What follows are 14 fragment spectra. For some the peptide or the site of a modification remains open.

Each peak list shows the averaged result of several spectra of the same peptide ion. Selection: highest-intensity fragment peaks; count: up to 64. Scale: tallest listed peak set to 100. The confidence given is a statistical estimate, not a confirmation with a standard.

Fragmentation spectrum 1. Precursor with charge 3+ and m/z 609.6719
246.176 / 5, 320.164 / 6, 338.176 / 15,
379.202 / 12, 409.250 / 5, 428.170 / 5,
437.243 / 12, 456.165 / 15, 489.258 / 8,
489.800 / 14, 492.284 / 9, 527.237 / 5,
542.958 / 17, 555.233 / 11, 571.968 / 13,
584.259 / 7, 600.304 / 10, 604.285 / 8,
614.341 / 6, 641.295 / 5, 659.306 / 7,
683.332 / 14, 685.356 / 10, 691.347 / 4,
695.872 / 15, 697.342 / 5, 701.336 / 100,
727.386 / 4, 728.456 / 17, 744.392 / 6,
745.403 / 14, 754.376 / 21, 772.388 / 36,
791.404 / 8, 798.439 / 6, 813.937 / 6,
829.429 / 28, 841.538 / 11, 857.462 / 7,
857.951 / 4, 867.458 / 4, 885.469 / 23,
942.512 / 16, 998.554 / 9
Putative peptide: LSHVYTAILKPDNEVK
Confidence: high, 99%
Elemental formula: C83H135N21O25
Theoretical neutral mass: 1825.9938 Da
Fragment ions: 246.18 -> y2 +VK | 489.26 -> y4 +NE | 604.29 -> y5 +D | 829.43 -> y7 +KP | 942.51 -> y8 +L | 614.34 -> y11++ +TAI | 695.87 -> y12++ +Y | 745.40 -> y13++ +V | 813.94 -> y14++ +H | 542.96 -> y14+++ | 571.97 -> y15+++ +S | 338.18 -> b3 +LSH | 437.24 -> b4 +V | 600.30 -> b5 +Y | 772.39 -> b7 +TA | 885.47 -> b8 +I | 998.55 -> b9 +L | 791.40 -> b14++ | 320.16 -> b3-H2O | 754.38 -> b7-H2O | 867.46 -> b8-H2O | 409.25 -> a4 | 744.39 -> a7 | 857.46 -> a8 | 456.17 -> int PDNE | 555.23 -> int PDNEV

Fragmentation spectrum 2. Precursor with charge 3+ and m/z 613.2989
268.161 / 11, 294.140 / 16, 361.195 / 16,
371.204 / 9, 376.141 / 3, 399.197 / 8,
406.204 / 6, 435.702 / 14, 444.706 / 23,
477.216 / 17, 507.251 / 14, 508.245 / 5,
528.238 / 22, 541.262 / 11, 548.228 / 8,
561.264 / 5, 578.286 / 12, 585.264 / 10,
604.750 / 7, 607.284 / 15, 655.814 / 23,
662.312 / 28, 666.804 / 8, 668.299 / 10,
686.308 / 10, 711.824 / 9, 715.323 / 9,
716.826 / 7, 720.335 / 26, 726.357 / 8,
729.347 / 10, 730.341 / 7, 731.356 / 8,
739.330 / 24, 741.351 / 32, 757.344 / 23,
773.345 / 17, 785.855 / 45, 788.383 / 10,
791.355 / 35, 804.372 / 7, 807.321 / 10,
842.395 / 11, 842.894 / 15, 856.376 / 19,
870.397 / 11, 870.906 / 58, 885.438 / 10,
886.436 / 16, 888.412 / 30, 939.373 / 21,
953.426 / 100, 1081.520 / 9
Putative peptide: PGLMEGTAKPDYATC[Carbamidomethyl]VK
Confidence: high, 99%
Elemental formula: C79H128N20O26S2
Theoretical neutral mass: 1836.8750 Da
Fragment ions: 406.20 -> y3 +C[Carbamidomethyl]VK | 507.25 -> y4 +T | 578.29 -> y5 +A | 741.35 -> y6 +Y | 856.38 -> y7 +D | 953.43 -> y8 +P | 477.22 -> y8++ | 1081.52 -> y9 +K | 541.26 -> y9++ | 655.81 -> y12++ +GTA | 720.34 -> y13++ +E | 785.86 -> y14++ +M | 842.40 -> y15++ +L | 870.91 -> y16++ +G | 268.16 -> b3 +PGL | 399.20 -> b4 +M | 528.24 -> b5 +E | 585.26 -> b6 +G | 686.31 -> b7 +T | 757.34 -> b8 +A | 885.44 -> b9 +K | 716.83 -> b14++ | 561.26 -> y5-NH3 | 711.82 -> y13-NH3++ | 668.30 -> b7-H2O | 739.33 -> b8-H2O | 371.20 -> a4 | 729.35 -> a8 | 607.28 -> parent-H2O+++ | 376.14 -> int PDY | 548.23 -> int PDYAT | 730.34 -> a8 13C | 842.89 -> y15++ 13C

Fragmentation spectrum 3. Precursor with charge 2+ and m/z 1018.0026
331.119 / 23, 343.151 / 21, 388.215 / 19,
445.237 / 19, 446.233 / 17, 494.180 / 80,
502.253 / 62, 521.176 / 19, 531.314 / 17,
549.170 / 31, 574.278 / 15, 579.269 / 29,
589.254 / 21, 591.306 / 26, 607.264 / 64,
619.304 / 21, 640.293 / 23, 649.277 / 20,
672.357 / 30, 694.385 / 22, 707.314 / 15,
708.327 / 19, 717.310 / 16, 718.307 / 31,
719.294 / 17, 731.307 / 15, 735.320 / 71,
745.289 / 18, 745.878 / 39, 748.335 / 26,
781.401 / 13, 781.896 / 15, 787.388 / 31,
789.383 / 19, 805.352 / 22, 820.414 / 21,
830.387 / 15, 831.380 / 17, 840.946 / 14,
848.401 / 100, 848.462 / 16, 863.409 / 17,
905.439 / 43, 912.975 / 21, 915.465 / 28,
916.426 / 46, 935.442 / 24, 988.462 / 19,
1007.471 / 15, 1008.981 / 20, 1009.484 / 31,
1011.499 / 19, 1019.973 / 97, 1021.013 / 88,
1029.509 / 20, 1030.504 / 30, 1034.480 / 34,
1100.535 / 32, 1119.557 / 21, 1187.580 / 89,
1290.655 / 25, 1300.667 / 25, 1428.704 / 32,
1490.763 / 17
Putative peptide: NTDYIGAISAIEDGIGGPGSK
Confidence: high, 99%
Elemental formula: C87H139N23O33
Theoretical neutral mass: 2033.9906 Da
Fragment ions: 388.22 -> y4 | 445.24 -> y5 +G | 502.25 -> y6 +G | 672.36 -> y8 +GI | 787.39 -> y9 +D | 916.43 -> y10 +E | 1029.51 -> y11 +I | 1100.54 -> y12 +A | 1187.58 -> y13 +S | 1300.67 -> y14 +I | 1428.70 -> y16 +GA | 331.12 -> b3 +NTD | 494.18 -> b4 +Y | 607.26 -> b5 +I | 735.32 -> b7 +GA | 848.40 -> b8 +I | 935.44 -> b9 +S | 1119.56 -> b11 +AI | 1011.50 -> y11-H2O | 589.25 -> b5-H2O | 717.31 -> b7-H2O | 718.31 -> b7-NH3 | 830.39 -> b8-H2O | 831.38 -> b8-NH3 | 988.46 -> b10-H2O | 579.27 -> a5 | 820.41 -> a8 | 1008.98 -> parent-H2O++ | 1009.48 -> parent-NH3++ | 343.15 -> int DGIG

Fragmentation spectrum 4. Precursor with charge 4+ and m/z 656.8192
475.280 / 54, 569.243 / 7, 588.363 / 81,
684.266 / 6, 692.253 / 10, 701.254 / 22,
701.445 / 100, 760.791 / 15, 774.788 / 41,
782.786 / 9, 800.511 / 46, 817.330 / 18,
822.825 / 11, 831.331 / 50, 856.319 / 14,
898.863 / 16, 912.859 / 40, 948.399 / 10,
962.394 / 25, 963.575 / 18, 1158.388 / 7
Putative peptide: MATHQDEDDDKDFIYVLLSLQK
Confidence: fairly high, 90%
Elemental formula: C115H178N28O40S
Theoretical neutral mass: 2623.2476 Da
Fragment ions: 475.28 -> y4 | 588.36 -> y5 +L | 701.45 -> y6 +L | 800.51 -> y7 +V | 963.58 -> y8 +Y | 569.24 -> b5 | 684.27 -> b6 +D | 1158.39 -> b10 | 701.25 -> b12++ +KD | 774.79 -> b13++ +F | 831.33 -> b14++ +I | 912.86 -> b15++ +Y | 962.39 -> b16++ +V | 692.25 -> b12-H2O++

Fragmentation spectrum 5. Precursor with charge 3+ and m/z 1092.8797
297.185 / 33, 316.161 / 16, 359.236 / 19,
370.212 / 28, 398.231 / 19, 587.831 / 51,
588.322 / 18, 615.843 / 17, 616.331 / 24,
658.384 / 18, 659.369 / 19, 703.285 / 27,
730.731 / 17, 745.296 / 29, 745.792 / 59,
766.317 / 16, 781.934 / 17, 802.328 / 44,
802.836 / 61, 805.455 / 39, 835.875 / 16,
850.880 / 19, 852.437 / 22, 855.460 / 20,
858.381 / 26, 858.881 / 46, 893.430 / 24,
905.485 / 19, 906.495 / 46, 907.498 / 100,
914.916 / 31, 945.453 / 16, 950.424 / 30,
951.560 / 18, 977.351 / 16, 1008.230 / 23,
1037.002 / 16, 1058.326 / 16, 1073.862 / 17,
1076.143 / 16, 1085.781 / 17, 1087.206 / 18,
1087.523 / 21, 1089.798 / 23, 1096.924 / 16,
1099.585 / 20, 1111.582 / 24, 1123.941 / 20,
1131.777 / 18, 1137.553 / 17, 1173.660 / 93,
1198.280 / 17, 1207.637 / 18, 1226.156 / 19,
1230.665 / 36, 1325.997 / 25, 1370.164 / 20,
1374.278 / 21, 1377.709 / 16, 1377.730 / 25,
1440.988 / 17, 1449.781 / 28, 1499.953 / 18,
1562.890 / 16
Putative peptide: LLAADDGGEDC[Carbamidomethyl]EWGLILAFGPGITFEGILAR
Confidence: low, 60%
Other candidates: another sequence or form (low, 40%)
Fragment ions: 359.24 -> y3 +LAR | 658.38 -> y6 +EGI | 805.46 -> y7 +F | 906.50 -> y8 +T | 1173.66 -> y11 +PGI | 1230.67 -> y12 +G | 615.84 -> y12++ | 1377.73 -> y13 +F | 1087.21 -> parent-NH3+++ | 1087.52 -> parent-NH3+++ 13C

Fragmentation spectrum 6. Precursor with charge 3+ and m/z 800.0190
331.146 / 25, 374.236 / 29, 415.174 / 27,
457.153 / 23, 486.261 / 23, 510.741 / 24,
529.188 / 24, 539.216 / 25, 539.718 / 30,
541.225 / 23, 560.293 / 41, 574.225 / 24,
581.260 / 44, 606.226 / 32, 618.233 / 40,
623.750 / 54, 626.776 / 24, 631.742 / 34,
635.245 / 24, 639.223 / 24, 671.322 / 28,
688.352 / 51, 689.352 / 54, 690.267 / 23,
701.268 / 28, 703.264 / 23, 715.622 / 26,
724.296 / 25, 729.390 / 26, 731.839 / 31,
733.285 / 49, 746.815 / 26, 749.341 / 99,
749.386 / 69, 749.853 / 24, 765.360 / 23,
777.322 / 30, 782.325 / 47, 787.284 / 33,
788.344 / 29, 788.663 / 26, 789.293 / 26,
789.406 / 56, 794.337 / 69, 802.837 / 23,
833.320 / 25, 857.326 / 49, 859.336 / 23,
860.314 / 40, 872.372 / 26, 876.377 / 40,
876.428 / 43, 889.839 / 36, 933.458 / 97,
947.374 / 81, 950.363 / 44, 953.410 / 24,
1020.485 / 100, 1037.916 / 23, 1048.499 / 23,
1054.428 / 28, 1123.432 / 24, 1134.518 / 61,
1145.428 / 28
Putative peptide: MAQQN[Deamidated]GSSAAESTNSGSTQDALNK
Confidence: fairly high, 90%
Elemental formula: C92H152N30O43S
Theoretical neutral mass: 2397.0350 Da
Fragment ions: 374.24 -> y3 +LNK | 560.29 -> y5 +DA | 688.35 -> y6 +Q | 789.41 -> y7 +T | 876.43 -> y8 +S | 933.46 -> y9 +G | 1020.49 -> y10 +S | 510.74 -> y10++ | 1134.52 -> y11 +N | 331.15 -> b3 +MAQ | 574.23 -> b5 +QN[Deamidated] | 947.37 -> b10 | 671.32 -> y6-NH3 | 788.34 -> y16-H2O++ | 701.27 -> b7-NH3 | 787.28 -> b8-H2O | 859.34 -> b9-NH3 | 1145.43 -> b12-H2O | 794.34 -> parent-NH3+++

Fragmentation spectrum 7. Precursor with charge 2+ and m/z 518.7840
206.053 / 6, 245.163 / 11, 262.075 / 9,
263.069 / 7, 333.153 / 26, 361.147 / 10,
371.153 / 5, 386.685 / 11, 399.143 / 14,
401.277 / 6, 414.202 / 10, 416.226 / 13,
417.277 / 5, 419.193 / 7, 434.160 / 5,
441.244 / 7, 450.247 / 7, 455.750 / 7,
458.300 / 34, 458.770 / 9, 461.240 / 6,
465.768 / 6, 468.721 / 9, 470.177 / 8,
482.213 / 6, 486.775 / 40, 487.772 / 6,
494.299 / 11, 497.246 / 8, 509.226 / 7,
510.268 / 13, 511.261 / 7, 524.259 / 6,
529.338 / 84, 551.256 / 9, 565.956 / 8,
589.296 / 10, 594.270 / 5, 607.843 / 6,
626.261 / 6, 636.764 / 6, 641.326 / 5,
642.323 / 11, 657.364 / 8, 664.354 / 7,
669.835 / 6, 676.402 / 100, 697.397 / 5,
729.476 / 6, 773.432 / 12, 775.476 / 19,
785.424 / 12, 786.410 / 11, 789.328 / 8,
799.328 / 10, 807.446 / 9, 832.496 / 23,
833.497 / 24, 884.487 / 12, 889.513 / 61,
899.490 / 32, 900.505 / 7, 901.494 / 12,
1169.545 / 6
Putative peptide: M[Oxidation]GGVFAGLLR
Confidence: high, 99%
Elemental formula: C46H77N13O12S
Theoretical neutral mass: 1035.5535 Da
Fragment ions: 401.28 -> y3 +LLR | 458.30 -> y4 +G | 529.34 -> y5 +A | 676.40 -> y6 +F | 775.48 -> y7 +V | 832.50 -> y8 +G | 889.51 -> y9 +G | 361.15 -> b4 | 333.15 -> a4 | 486.78 -> parent-CH4SO++ | 510.27 -> parent-NH3++ | 833.50 -> y8 13C

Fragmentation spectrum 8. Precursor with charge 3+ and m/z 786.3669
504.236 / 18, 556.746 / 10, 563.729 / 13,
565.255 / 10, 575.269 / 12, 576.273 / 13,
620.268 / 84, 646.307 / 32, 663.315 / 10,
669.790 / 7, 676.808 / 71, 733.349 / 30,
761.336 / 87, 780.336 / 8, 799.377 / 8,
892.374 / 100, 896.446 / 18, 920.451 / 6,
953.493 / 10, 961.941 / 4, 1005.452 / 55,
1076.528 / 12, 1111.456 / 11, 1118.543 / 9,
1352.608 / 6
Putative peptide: LGNQMHDSDLQILMDAADVDR
Confidence: fairly high, 90%
Elemental formula: C96H157N29O36S2
Theoretical neutral mass: 2356.0787 Da
Fragment ions: 504.24 -> y4 | 575.27 -> y5 +A | 646.31 -> y6 +A | 761.34 -> y7 +D | 892.37 -> y8 +M | 1005.45 -> y9 +L | 1118.54 -> y10 +I | 1111.46 -> b10 | 620.27 -> b11++ +Q | 1352.61 -> b12 +I | 676.81 -> b12++ | 733.35 -> b13++ +L

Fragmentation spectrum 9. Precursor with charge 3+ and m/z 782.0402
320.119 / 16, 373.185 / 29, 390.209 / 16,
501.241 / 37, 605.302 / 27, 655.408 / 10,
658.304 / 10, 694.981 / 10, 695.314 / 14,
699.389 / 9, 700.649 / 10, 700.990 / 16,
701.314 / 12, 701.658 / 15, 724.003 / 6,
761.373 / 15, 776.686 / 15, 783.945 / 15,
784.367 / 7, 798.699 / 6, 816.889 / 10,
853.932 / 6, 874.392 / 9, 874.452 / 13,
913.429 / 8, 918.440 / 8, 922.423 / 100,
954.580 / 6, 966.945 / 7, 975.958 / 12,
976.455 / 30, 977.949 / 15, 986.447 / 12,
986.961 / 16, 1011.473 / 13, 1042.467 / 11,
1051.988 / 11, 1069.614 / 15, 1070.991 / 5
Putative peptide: MLQQPDGSFMPTHIGAETDLR
Confidence: fairly high, 90%
Elemental formula: C100H158N28O33S2
Theoretical neutral mass: 2343.0988 Da
Fragment ions: 761.37 -> y7 | 874.45 -> y8 +I | 605.30 -> y11++ +PTH | 922.42 -> y17++ | 986.45 -> y18++ +Q | 700.65 -> y19+++ +Q | 373.19 -> b3 +MLQ | 501.24 -> b4 +Q | 913.43 -> y17-H2O++ | 977.95 -> y18-NH3++ | 695.31 -> b6-H2O | 700.99 -> y19+++ 13C | 701.31 -> y19+++ 13C2 | 701.66 -> y19+++ 13C3 | 986.96 -> y18++ 13C

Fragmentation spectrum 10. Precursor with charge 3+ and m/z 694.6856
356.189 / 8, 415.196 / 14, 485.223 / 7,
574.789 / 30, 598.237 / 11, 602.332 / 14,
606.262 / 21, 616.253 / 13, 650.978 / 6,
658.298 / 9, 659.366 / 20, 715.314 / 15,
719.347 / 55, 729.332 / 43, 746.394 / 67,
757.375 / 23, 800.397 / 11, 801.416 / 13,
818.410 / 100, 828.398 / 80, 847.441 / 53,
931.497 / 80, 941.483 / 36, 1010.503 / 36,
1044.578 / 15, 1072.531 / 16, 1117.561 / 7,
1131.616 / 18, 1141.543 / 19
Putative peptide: LPSGSDTAVIMYTSGSTGLPK
Confidence: fairly high, 90%
Elemental formula: C90H148N22O32S
Theoretical neutral mass: 2081.0351 Da
Fragment ions: 659.37 -> y7 | 746.39 -> y8 +S | 847.44 -> y9 +T | 1010.50 -> y10 +Y | 1141.54 -> y11 +M | 658.30 -> b7 | 729.33 -> b8 +A | 828.40 -> b9 +V | 941.48 -> b10 +I | 1072.53 -> b11 +M | 800.40 -> a9

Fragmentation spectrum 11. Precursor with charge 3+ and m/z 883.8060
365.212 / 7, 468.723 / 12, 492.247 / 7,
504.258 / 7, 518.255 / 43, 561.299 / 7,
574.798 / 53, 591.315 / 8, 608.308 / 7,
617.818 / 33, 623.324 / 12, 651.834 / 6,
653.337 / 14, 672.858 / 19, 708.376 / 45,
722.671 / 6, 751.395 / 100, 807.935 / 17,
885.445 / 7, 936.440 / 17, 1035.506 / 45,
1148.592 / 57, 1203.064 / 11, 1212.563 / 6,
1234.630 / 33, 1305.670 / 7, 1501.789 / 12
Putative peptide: PSHAVVSNSGVIPVAPSLDTIGWFAK
Confidence: fairly high, 90%
Elemental formula: C122H189N31O35
Theoretical neutral mass: 2648.3962 Da
Fragment ions: 365.21 -> y3 +FAK | 608.31 -> y5 +GW | 1234.63 -> y11 | 617.82 -> y11++ | 1305.67 -> y12 +A | 653.34 -> y12++ | 1501.79 -> y14 +PV | 751.40 -> y14++ | 807.94 -> y15++ +I | 492.25 -> b5 | 591.32 -> b6 +V | 936.44 -> b10 | 468.72 -> b10++ | 1035.51 -> b11 +V | 518.26 -> b11++ | 1148.59 -> b12 +I | 574.80 -> b12++ | 623.32 -> b13++ +P | 672.86 -> b14++ +V | 708.38 -> b15++ +A | 504.26 -> int IGWF

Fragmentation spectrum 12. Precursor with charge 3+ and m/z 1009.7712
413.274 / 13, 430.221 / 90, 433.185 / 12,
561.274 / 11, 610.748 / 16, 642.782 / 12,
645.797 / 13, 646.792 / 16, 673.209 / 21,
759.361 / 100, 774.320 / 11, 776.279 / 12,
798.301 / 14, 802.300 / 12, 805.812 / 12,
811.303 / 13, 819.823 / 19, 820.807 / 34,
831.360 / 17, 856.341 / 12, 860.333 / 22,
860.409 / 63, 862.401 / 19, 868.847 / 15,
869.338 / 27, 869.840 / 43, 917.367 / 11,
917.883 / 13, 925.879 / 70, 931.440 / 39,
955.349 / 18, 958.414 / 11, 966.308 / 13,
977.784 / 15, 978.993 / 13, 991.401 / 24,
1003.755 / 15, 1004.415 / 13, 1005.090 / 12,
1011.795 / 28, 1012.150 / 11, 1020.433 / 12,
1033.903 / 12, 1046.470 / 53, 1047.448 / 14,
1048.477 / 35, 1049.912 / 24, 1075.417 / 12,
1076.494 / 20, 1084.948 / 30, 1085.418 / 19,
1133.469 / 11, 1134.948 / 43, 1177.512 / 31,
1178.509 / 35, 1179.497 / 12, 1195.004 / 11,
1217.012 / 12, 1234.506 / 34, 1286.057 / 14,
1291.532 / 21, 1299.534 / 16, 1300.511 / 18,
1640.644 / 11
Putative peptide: LQFHDC[Carbamidomethyl]FVN[Deamidated]GC[Carbamidomethyl]DGSVLMDATPTMPGEK
Confidence: medium, 75%
Other candidates: LQ[Deamidated]FHDC[Carbamidomethyl]FVNGC[Carbamidomethyl]DGSVLMDATPTMPGEK (very low, 15%)
The doubt is over which residue is modified.
Fragment ions (first sequence): 430.22 -> y4 | 561.27 -> y5 +M | 759.36 -> y7 +PT | 860.41 -> y8 +T | 931.44 -> y9 +A | 1046.47 -> y10 +D | 1177.51 -> y11 +M | 645.80 -> y12++ +L | 1047.45 -> b8 | 776.28 -> b13++ | 819.82 -> b14++ +S | 869.34 -> b15++ +V | 925.88 -> b16++ +L | 991.40 -> b17++ +M | 1134.95 -> b20++ +DAT | 1299.53 -> b23++ +PTM | 811.30 -> b14-NH3++ | 860.33 -> b15-H2O++ | 917.37 -> b16-NH3++ | 1075.42 -> b19-H2O++ | 1003.76 -> parent-H2O+++ | 869.84 -> b15++ 13C | 917.88 -> b16-NH3++ 13C | 1178.51 -> y11 13C | 1179.50 -> y11 13C2

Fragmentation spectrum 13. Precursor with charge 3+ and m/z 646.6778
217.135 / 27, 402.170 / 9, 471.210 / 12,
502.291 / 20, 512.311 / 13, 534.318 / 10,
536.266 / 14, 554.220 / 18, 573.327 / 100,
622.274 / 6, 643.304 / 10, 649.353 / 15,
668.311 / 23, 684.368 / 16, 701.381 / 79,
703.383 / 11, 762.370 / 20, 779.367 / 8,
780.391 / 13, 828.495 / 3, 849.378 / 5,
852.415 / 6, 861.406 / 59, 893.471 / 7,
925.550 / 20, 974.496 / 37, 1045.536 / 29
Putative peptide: LMSSTFLIALC[Carbamidomethyl]QAVDLR
Confidence: fairly high, 90%
Elemental formula: C85H144N22O25S2
Theoretical neutral mass: 1937.0114 Da
Fragment ions: 502.29 -> y4 | 573.33 -> y5 +A | 701.38 -> y6 +Q | 861.41 -> y7 +C[Carbamidomethyl] | 974.50 -> y8 +L | 1045.54 -> y9 +A | 780.39 -> b7 | 893.47 -> b8 +I | 684.37 -> y6-NH3 | 762.37 -> b7-H2O | 217.14 -> a2 | 402.17 -> int LC[Carbamidomethyl]Q

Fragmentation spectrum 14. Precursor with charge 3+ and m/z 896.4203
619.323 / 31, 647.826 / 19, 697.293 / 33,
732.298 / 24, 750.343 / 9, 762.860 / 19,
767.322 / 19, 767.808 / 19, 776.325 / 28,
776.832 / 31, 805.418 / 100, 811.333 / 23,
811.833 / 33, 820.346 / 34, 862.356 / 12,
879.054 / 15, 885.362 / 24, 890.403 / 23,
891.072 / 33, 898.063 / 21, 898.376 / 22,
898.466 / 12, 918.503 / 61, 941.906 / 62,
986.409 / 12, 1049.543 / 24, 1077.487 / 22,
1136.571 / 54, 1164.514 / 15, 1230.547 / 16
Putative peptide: LNEGAAHGPTESNN[Deamidated]SASMLSVETIEK
Confidence: low, 55%
Other candidates: LNEGAAHGPTESN[Deamidated]NSASMLSVETIEK (very low, 35%)
The doubt is over which residue is modified.
Fragment ions (first sequence): 619.32 -> y5 | 805.42 -> y7 +SV | 918.50 -> y8 +L | 1049.54 -> y9 +M | 1136.57 -> y10 +S | 647.83 -> y12++ +SA | 1230.55 -> y24++ | 750.34 -> b8 | 1077.49 -> b11 +PTE | 1164.51 -> b12 +S | 697.29 -> b14++ +NN[Deamidated] | 776.33 -> b16++ +SA | 885.36 -> b18++ +SM | 941.91 -> b19++ +L | 732.30 -> b15-NH3++ | 767.32 -> b16-H2O++ | 767.81 -> b16-NH3++ | 811.33 -> b17-NH3++ | 890.40 -> parent-H2O+++ | 776.83 -> b16++ 13C | 811.83 -> b17-NH3++ 13C

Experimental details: This sample is of Zea mays origin. The technique used to fragment the peptides was CID.